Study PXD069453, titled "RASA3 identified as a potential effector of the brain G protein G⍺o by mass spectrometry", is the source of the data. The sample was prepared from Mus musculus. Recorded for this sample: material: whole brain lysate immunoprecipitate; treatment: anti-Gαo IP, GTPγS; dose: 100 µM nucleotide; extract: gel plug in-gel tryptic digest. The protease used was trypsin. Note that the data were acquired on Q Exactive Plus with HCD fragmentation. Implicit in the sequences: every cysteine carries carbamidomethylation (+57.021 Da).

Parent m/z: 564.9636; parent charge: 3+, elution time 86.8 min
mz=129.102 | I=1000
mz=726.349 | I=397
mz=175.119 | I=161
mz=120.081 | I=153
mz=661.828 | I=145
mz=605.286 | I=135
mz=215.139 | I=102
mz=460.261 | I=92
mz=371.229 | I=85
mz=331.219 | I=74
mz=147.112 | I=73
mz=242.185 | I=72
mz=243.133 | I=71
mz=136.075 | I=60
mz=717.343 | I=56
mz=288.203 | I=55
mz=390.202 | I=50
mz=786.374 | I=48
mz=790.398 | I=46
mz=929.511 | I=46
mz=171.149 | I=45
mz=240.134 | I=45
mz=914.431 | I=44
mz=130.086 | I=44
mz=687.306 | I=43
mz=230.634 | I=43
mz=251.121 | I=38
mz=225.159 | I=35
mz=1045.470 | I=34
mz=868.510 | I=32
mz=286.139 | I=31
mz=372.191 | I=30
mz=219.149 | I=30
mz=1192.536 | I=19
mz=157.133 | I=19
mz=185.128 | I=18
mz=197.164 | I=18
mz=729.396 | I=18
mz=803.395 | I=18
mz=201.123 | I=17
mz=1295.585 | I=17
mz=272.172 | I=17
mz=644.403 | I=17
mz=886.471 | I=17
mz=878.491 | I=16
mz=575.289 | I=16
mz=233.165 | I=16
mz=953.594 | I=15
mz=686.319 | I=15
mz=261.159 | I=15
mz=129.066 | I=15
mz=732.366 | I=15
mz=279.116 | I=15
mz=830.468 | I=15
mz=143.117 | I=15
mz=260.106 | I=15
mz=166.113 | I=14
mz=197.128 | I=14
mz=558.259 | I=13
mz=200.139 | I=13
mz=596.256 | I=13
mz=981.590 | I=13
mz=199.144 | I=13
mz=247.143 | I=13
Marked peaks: immonium F (120.081), y2++ (166.113), y1 (175.119), int EI-CO (215.139), b2-NH3 (225.159), y3++ (230.634), int IF-CO (233.165), b2 (242.185), int EI (243.133), int FM-CO (251.121), int MQ (260.106), int IF (261.159), int FM (279.116), y2 (331.219), b3 (371.229), int EIF-H2O (372.191), int EIF (390.202), y3 (460.261), y4-NH3 (558.259), y4 (575.289), y9++ (605.286), y10++ (661.828), y5-H2O (686.319), y5-NH3 (687.306), y11-H2O++ (717.343), y11++ (726.349), y6-NH3 (786.374), y12++ (790.398), y6 (803.395), y7-NH3 (914.431), y8-NH3 (1045.470), y9-NH3 (1192.536)
Call: LKEIFMQVEDERR (confident, 99%)
PTMs: none
Chemical formula: C73H121N21O23S
Theoretical neutral mass: 1691.8665 Da
Precursor error: +1.5 ppm
Cleavages seen: 9 of 12
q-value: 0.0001
Species: Mus musculus
Residues whose order the peaks leave open: F5-Q7, V8-E9